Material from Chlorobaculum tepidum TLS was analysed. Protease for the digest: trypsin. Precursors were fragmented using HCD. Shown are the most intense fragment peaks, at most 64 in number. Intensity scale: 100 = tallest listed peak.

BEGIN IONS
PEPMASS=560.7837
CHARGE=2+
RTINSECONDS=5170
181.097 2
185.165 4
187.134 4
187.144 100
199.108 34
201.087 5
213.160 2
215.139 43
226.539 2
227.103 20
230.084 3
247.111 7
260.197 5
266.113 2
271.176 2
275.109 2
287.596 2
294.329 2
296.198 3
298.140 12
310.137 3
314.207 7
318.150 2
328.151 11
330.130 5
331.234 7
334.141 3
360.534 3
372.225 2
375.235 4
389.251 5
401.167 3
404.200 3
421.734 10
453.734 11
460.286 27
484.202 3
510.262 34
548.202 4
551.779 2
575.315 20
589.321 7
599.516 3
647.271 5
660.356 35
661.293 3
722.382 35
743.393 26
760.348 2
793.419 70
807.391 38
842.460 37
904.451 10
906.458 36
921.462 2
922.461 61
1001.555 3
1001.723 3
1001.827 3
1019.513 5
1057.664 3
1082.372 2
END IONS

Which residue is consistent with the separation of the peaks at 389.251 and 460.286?
Here the gap is 71.035, a match for alanine (A) with its residue mass of 71.037.

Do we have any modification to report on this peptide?
The answer is no.

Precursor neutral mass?
The m/z less the proton mass (1.00728), all multiplied by 2, is 1119.553 Da.

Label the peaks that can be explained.
389.251 -> y3 +TLR; 460.286 -> y4 +A; 575.315 -> y5 +D; 722.382 -> y6 +F; 793.419 -> y7 +A; 922.461 -> y8 +E; 1019.513 -> y9 +P; 510.262 -> y9 2+; 199.108 -> b2 +TP; 328.151 -> b3 +E; 271.176 -> y2-NH3; 372.225 -> y3-NH3; 904.451 -> y8-H2O; 181.097 -> b2-H2O; 310.137 -> b3-H2O; 551.779 -> p-H2O 2+; 201.087 -> int. EA; 227.103 -> int. PE; 298.140 -> int. PEA; 334.141 -> int. AFD

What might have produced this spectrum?
TPEAFDATLR, 0.99
Likely co-fragmented peptide: TLVM[Oxidation]AEEALK [z=2] - 215.139 -> b2; 260.197 -> y2; 314.207 -> b3; 331.234 -> y3; 589.321 -> y5; 660.356 -> y6; 807.391 -> y7; 906.458 -> y8